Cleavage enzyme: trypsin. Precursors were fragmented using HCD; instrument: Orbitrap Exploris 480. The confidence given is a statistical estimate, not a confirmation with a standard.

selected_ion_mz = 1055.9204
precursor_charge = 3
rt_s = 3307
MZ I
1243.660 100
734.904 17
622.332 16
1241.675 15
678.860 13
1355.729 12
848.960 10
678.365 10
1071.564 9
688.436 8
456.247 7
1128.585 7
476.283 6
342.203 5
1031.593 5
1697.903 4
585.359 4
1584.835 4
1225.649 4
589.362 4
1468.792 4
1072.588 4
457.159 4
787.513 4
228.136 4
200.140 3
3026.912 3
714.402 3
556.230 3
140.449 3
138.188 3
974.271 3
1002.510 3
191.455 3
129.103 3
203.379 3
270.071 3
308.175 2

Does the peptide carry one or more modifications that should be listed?
No, none to report.

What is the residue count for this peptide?
It has 28 residues.

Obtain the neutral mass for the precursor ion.
(m/z − 1.00728) × 3 = 3164.739 Da.

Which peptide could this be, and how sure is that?
KTEILEDLEGINILDLIPDEDVVITLSR
ID confidence: 99%

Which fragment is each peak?
IN-CO internal: 200.140
IN internal: 228.136
ILD internal: 342.203
NILD internal: 456.247
PDED internal: 457.159
y4: 476.283
PDEDV internal: 556.230
b5: 585.359
y5: 589.362
y11^2: 622.332
b12^2: 678.365
y12^2: 678.860
y6: 688.436
b6: 714.402
b13^2: 734.904
y7: 787.513
b15^2: 848.960
y9: 1031.593
b9: 1071.564
b10: 1128.585
y11-H2O: 1225.649
b11: 1241.675
y11: 1243.660
b12: 1355.729
b13: 1468.792
y14: 1584.835
y15: 1697.903

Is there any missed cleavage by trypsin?
Missed after K1; count 1.

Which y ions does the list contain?
y4, y5, y6, y7, y9, y11, y12, y14 and y15.

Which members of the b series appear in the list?
b5, b6, b9, b10, b11, b12, b13 and b15.